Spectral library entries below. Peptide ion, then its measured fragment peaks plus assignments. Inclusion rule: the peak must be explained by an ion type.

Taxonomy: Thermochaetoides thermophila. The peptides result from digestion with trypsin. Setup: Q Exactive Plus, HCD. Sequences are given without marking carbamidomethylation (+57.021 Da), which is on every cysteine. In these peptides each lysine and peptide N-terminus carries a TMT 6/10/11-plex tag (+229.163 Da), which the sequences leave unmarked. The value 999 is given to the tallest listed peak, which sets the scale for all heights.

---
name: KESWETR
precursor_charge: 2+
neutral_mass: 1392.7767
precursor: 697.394
productMz: [112.09, 158.09, 175.12, 230.17, 259.14, 276.17, 559.81, 587.43, 591.29, 610.33, 678.32, 688.39, 688.88, 716.47, 803.50, 807.36, 961.59, 989.58, 1090.63, 1118.62]
y: [46, 36, 296, 384, 43, 910, 169, 144, 46, 91, 243, 337, 999, 189, 75, 79, 74, 104, 168, 689]
label: ["immonium R-NH3", "y1-NH3", "y1", "whole tag", "y2-NH3", "y2", "b5^2+", "b1", "y4", "b6^2+", "y5", "prec-H2O^2+", "prec-NH3^2+", "b2", "b3", "y6", "a4", "b4", "a5", "b5"]
Confidence in the match: 0.98

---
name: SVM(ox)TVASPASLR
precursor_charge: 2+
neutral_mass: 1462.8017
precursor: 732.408
productMz: [175.12, 230.17, 289.21, 317.20, 358.21, 388.27, 416.27, 526.30, 543.32, 630.36, 664.35, 699.42, 700.41, 701.40, 723.41, 723.90, 763.42, 770.46, 800.46, 834.46, 857.49, 901.51, 921.49, 984.54, 1083.61]
y: [48, 63, 19, 38, 11, 75, 21, 17, 15, 10, 11, 12, 999, 37, 15, 14, 13, 19, 45, 15, 22, 31, 25, 48, 29]
label: ["y1", "whole tag", "a1", "b1", "y3-NH3", "a2", "b2", "y5-NH3", "y5", "y6", "b4", "b5-CH4SO", "prec-CH4SO^2+", "y7", "prec-H2O^2+", "prec-NH3^2+", "b5", "b6-CH4SO", "y8", "b6", "b7-CH4SO", "y9", "b7", "y10-CH4SO", "y11-CH4SO"]
Confidence in the match: 0.99

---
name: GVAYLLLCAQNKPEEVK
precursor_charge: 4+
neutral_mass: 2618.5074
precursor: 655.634
productMz: [133.04, 136.08, 227.10, 230.17, 274.12, 360.13, 376.27, 386.26, 415.74, 457.30, 472.31, 475.34, 592.37, 594.37, 600.36, 604.39, 620.36, 642.39, 651.39, 671.40, 705.45, 706.91, 715.42, 733.44, 750.94, 818.53, 822.44, 830.48, 830.96, 846.53, 878.99, 887.50, 895.52, 944.04, 959.62]
y: [90, 62, 29, 217, 40, 24, 246, 33, 60, 115, 76, 83, 45, 119, 71, 92, 572, 57, 252, 78, 46, 98, 271, 999, 436, 25, 117, 679, 725, 740, 46, 350, 69, 64, 183]
label: ["immonium C(cam)", "immonium Y", "int. PE", "whole tag", "int. LC", "int. CAQ", "y1", "b2", "y5^2+", "b3", "int. NK", "y2", "a4", "y6^2+", "int. QNK", "y3", "b4", "y7-H2O^2+", "y7^2+", "int. AQNK", "a5", "y8-NH3^2+", "y8^2+", "b5", "y9^2+", "a6", "y10-NH3^2+", "y5", "y10^2+", "b6", "y11-NH3^2+", "y11^2+", "b12^2+", "b13^2+", "b7"]
Confidence in the match: 0.99

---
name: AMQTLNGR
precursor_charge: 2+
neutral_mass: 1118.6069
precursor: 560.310
productMz: [112.09, 158.09, 175.12, 215.11, 230.17, 232.14, 273.21, 301.21, 329.16, 432.25, 532.31, 551.80, 633.36, 643.35, 661.35, 688.37, 746.44, 756.42, 774.44, 819.41, 888.48, 945.50]
y: [105, 139, 452, 118, 999, 77, 116, 259, 154, 175, 51, 252, 66, 124, 477, 161, 62, 68, 334, 372, 191, 150]
label: ["immonium R-NH3", "y1-NH3", "y1", "y2-NH3", "whole tag", "y2", "a1", "b1", "y3-NH3", "b2", "a3", "prec-NH3^2+", "a4", "b4-H2O", "b4", "y6", "a5", "b5-H2O", "b5", "y7", "b6", "b7"]
Confidence in the match: 0.99

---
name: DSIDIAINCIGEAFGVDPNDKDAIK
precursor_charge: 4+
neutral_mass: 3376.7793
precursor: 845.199
productMz: [120.08, 133.04, 187.07, 228.13, 230.17, 246.13, 247.08, 258.11, 274.12, 275.08, 300.15, 331.14, 376.27, 388.16, 419.19, 445.18, 453.61, 489.36, 516.84, 545.31, 560.40, 574.36, 631.38, 660.34, 670.90, 671.40, 675.42, 679.90, 728.91, 737.42, 773.42, 786.95, 799.41, 815.46, 826.45, 879.99, 889.00, 924.52, 929.55, 957.54, 980.03, 989.04, 1008.55, 1017.55, 1032.68, 1071.59, 1074.09, 1154.10, 1211.13, 1231.62, 1344.70, 1358.81, 1401.73, 1473.82]
y: [27, 35, 18, 33, 42, 37, 14, 34, 18, 62, 17, 23, 102, 47, 14, 21, 15, 34, 119, 33, 119, 23, 14, 265, 14, 19, 31, 999, 10, 205, 295, 89, 30, 471, 16, 11, 366, 211, 12, 337, 17, 63, 29, 398, 32, 142, 68, 20, 26, 80, 19, 54, 18, 21]
label: ["immonium F", "immonium C(cam)", "int. GE", "int. IN", "whole tag", "int. CI-CO", "int. NC-CO", "int. GEA", "int. CI", "int. NC", "int. DIA", "int. CIG", "y1", "int. INC", "int. FGVD", "int. NCIG", "y8^3+", "y2", "y5^2+", "b3", "y3", "y6^2+", "y7^2+", "b4", "y8-H2O^2+", "y8-NH3^2+", "y4", "y8^2+", "y9-NH3^2+", "y9^2+", "b5", "y10^2+", "int. PNDKD", "y11^2+", "b6-H2O", "y12-H2O^2+", "y12^2+", "y13^2+", "a7", "b7", "y14-H2O^2+", "y14^2+", "y15-H2O^2+", "y15^2+", "y5", "b8", "y16^2+", "y17^2+", "y18^2+", "b9", "b10", "y8", "b11", "y9"]
Confidence in the match: 0.99